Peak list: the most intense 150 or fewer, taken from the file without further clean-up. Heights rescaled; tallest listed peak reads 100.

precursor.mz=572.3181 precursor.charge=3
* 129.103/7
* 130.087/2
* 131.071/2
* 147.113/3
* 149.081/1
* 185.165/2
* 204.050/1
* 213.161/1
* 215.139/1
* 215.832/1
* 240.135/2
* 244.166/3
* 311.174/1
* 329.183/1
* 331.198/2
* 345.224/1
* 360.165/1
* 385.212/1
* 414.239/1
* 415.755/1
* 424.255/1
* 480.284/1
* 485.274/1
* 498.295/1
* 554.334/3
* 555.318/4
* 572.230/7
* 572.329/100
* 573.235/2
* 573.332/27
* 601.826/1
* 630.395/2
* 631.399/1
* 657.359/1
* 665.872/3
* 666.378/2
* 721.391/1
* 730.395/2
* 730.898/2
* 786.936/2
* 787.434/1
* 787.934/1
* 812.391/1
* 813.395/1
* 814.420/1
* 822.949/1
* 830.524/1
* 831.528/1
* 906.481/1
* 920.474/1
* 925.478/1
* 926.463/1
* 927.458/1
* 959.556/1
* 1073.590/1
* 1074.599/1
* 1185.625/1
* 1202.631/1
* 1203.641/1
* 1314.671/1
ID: AALEKENESLKNQLK [99%]
Calculated monoisotopic mass: 1713.9261 Da; Protein: Vesicle-associated membrane protein, putative (PF3D7_1439800, Q8IL71); Position in protein: 194-208; Measured neutral mass: 1713.932 Da
Matched peaks: 129.103 -> y1-H2O+ | 130.087 -> y1-NH3+ | 147.113 -> y1+ | 385.212 -> b4+ | 415.755 -> y7++ | 480.284 -> y8++ | 485.274 -> y4-NH3+ | 601.826 -> y10++ | 630.395 -> y5+ | 631.399 -> y5+ isotope | 657.359 -> y11-NH3++ | 665.872 -> y11++ | 666.378 -> y11++ isotope | 721.391 -> y12-H2O++ | 730.395 -> y12++ | 730.898 -> y12++ isotope | 786.936 -> y13++ | 787.434 -> y13++ isotope | 787.934 -> y13++ 2nd isotope | 959.556 -> y8+ | 1073.590 -> y9+ | 1074.599 -> y9+ isotope | 1185.625 -> y10-NH3+ | 1202.631 -> y10+ | 1203.641 -> y10+ isotope

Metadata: Biological source: Plasmodium falciparum 3D7. Formaldehyde cross-linked ring-stage parasites, nuclear chromatin sonicated, anti-HA immunoprecipitation of dCas9-3HA, on-bead trypsin/LysC digestion, C18 StageTip desalting; nanoLC-MS/MS data-dependent label-free on Q Exactive HF-X. The sample: strain: 3D7. Protease: trypsin. Which instrument and fragmentation? Q Exactive HF-X and HCD.